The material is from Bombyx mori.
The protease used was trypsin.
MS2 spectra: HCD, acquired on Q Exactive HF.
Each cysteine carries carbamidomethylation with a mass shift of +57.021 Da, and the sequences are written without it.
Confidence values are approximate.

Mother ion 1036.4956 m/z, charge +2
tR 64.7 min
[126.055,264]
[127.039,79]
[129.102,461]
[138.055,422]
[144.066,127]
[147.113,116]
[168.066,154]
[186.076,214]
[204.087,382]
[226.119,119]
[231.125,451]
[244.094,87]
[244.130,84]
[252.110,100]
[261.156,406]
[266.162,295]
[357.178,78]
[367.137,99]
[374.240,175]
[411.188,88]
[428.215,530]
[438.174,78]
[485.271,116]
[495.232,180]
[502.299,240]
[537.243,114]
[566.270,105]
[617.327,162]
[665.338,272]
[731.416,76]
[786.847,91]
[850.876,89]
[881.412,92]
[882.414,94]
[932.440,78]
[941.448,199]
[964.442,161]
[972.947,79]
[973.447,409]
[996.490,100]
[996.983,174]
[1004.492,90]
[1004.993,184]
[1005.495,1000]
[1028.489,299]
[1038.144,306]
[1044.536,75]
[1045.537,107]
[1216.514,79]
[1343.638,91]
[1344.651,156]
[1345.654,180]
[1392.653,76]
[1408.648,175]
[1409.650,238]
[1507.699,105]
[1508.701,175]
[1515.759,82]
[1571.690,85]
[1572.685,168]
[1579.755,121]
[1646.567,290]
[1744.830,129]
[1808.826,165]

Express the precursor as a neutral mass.
2070.977 Da [(m/z − 1.00728) × 2].

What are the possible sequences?
1. KHNDAVSEM(+15.99)GEQLDQLNK, confident

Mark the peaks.
129.102,y1-H2O
147.113,y1
244.130,y2-NH3
261.156,y2
266.162,b2
374.240,y3
485.271,y4-NH3
495.232,b4
502.299,y4
566.270,b5
617.327,y5
665.338,b6
881.412,b8
882.414,b8 M+1
1004.492,parent-CH4SO²⁺
1004.993,parent-CH4SO²⁺ M+1
1044.536,y9
1343.638,y12-CH4SO

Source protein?
Myosin heavy chain, muscle (A0A8R2LWZ0), residues 1200 to 1217 (not unique: other genes encoding it, 26).

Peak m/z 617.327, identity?
Peak m/z 617.327 -> y5: the last 5 residues (DQLNK), charge 1+.

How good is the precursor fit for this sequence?
The error is +6.1 ppm, given a calculated m/z of 1036.4893.

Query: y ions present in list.
y1, y2, y3, y4, y5 and y9.